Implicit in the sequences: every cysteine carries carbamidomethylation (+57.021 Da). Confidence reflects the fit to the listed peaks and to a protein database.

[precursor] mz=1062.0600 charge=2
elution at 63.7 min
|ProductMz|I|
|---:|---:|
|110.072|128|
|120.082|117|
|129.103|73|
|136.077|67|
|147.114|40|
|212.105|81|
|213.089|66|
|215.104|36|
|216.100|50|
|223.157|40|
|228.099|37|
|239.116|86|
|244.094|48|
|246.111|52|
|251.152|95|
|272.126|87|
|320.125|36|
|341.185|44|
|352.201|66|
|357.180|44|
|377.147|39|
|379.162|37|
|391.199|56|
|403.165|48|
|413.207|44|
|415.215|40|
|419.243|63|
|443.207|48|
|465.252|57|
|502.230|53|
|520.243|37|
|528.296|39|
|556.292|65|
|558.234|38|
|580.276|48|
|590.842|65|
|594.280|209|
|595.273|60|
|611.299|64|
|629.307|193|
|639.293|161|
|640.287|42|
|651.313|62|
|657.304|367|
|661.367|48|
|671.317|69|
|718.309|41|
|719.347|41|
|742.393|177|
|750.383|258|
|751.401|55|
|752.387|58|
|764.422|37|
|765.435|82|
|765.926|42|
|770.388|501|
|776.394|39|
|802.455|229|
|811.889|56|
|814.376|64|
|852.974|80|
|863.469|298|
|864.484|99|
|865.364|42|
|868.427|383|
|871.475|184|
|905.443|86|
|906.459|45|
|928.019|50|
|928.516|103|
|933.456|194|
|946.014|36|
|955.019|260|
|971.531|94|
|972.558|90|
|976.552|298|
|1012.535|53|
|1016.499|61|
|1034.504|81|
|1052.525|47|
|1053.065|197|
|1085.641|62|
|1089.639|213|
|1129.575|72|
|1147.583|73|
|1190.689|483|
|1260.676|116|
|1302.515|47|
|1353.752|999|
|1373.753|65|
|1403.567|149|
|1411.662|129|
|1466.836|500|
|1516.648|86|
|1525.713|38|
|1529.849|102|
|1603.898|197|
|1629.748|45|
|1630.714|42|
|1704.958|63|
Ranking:
1. VDGFTHLYTLILRPDLSY | 90%
Modifications: none; Calculated mass: 2122.1099 Da; Precursor mass error: -2.1 ppm; Share of listed intensity explained: 72%; Backbone bonds with an ion: 16 of 17; Taxon: Homo sapiens; Neutral mass: 2122.105 Da; Order not shown by the fragments: P14-D15
What each peak is:
110.072,immonium H
120.082,immonium F
136.077,immonium Y
213.089,internal PD
215.104,b2
223.157,internal HL-CO
239.116,internal TH
251.152,internal HL
272.126,b3
320.125,internal DGF
352.201,internal THL
413.207,internal PDLS
443.207,internal GFTH
502.230,b5-H2O
520.243,b5
594.280,y5
629.307,a6
639.293,b6-H2O
657.304,b6
742.393,a7
750.383,y6
752.387,b7-H2O
765.435,b13^2
770.388,b7
802.455,y13^2
852.974,y14^2
863.469,y7
871.475,b15^2
928.019,b16^2
928.516,b16^2 isotope
933.456,b8
946.014,y16-H2O^2
955.019,y16^2
971.531,b17^2
976.552,y8
1012.535,y17^2
1016.499,b9-H2O
1034.504,b9
1053.065,precursor-H2O^2
1089.639,y9
1129.575,b10-H2O
1147.583,b10
1190.689,y10
1260.676,b11
1353.752,y11
1373.753,b12
1466.836,y12
1529.849,b13
1603.898,y13
1704.958,y14

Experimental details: Organism: Homo sapiens. These are HCD spectra.